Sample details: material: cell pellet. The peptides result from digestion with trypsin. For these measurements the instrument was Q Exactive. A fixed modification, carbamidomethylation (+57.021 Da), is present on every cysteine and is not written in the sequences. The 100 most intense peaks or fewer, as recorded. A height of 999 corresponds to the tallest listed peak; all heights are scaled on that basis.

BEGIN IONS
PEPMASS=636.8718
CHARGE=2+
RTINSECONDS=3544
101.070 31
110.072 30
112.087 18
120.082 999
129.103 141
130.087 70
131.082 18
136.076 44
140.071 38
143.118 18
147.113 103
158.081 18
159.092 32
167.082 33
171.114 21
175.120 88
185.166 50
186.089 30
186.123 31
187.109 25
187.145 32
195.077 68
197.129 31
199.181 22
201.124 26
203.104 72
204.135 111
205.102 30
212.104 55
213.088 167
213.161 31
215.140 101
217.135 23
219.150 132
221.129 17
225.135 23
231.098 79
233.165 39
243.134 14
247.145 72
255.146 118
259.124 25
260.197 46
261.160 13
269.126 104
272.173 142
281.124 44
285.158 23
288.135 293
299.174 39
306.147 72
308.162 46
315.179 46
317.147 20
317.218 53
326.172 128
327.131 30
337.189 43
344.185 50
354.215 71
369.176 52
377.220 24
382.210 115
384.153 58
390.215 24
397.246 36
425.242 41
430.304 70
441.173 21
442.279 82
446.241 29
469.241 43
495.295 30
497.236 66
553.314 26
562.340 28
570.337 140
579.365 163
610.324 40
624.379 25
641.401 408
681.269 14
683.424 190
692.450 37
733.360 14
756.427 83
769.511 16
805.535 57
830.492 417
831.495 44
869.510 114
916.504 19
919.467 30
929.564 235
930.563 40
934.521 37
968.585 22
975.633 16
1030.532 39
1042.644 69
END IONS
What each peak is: [(175.12, "y1 +R"), (272.17, "y2 +P"), (442.28, "y4 +GI"), (570.34, "y5 +Q"), (683.42, "y6 +I"), (830.49, "y7 +F"), (929.56, "y8 +V"), (1042.64, "y9 +I"), (231.10, "b2 +ET"), (344.19, "b3 +I"), (255.15, "y2-NH3"), (553.31, "y5-NH3"), (213.09, "b2-H2O"), (326.17, "b3-H2O"), (425.24, "b4-H2O"), (203.10, "a2"), (143.12, "int(GI-CO)"), (171.11, "int(GI)"), (185.17, "int(IV-CO)"), (186.09, "int(QG)"), (187.15, "int(TI-CO)"), (197.13, "int(TI-H2O)"), (213.16, "int(IV)"), (215.14, "int(TI)"), (219.15, "int(VF-CO)"), (233.17, "int(FI-CO)"), (247.15, "int(VF)"), (261.16, "int(FI)"), (299.17, "int(IQG)"), (446.24, "int(FIQG)"), (101.07, "immonium Q"), (112.09, "immonium R-NH3"), (120.08, "immonium F"), (831.50, "y7+i"), (930.56, "y8+i")]
Proposed sequence: ETIVFIQGIPR, firm, 99%
Mods: none | Calculated mass: 1271.7238 Da | Matched intensity: 51% | Source protein: PilZ domain-containing protein (FUT82_13145, A0A0B7GVR4) | Residues: 168-178 | Observed mass: 1271.729 Da
Likely also present: GTFVIDPNGIIK (2+), giving y1 147.11, y2 260.20, b3 306.15, y4 430.30, y6 641.40, y7 756.43, y8 869.51, y9 968.59